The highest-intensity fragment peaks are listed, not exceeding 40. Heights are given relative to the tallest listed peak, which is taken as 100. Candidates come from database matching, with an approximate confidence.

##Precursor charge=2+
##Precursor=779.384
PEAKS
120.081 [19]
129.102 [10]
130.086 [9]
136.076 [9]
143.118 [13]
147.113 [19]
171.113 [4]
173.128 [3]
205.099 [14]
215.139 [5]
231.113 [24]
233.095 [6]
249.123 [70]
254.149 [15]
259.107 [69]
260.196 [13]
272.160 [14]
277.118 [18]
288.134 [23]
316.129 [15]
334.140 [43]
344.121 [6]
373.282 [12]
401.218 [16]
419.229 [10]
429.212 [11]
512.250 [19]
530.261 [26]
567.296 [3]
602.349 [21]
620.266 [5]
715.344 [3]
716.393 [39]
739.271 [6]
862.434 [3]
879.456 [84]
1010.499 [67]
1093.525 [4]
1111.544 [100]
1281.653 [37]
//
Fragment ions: 147.113 (y1 +K), 260.196 (y2 +L), 373.282 (y3 +I), 602.349 (y6 +GGD), 716.393 (y7 +N), 879.456 (y8 +Y), 1010.499 (y9 +M), 1111.544 (y10 +T), 1281.653 (y12 +GL), 277.118 (b2 +EF), 334.140 (b3 +G), 129.102 (y1-H2O), 130.086 (y1-NH3), 862.434 (y8-NH3), 1093.525 (y10-H2O), 259.107 (b2-H2O), 316.129 (b3-H2O), 429.212 (b4-H2O), 530.261 (b5-H2O), 249.123 (a2), 143.118 (int GL-CO), 171.113 (int GL), 205.099 (int TM-CO), 215.139 (int LT), 233.095 (int TM), 254.149 (int GLT-H2O), 272.160 (int GLT), 344.121 (int NGGD), 419.229 (int FGLT), 120.081 (Imm-F), 136.076 (Imm-Y)
Match: EFGLTMYNGGDILK
Confidence: 99%
Calculated mass: 1556.7545 Da | Intensity explained: 88% | Backbone bonds with an ion: 10 of 13 | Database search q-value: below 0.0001 | Source protein: Putative cytidylate kinase (NVIE_013860, A0A060HK11) | Position in protein: 30-43 | Precursor neutral mass: 1556.753 Da | Order not shown by the fragments: E1-F2, G9-D11

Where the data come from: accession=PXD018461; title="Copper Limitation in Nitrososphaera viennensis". Species sampled: Nitrososphaera viennensis EN76. The sample: strain: EN76; material: cells; treatment: copper limitation (TETA chelator); time: 13 days; extract: TRIzol protein extract. Protease used: trypsin. The instrument used was Q Exactive Plus. Fragment m/z values are singly charged equivalents where a charge could be assigned, and as recorded otherwise.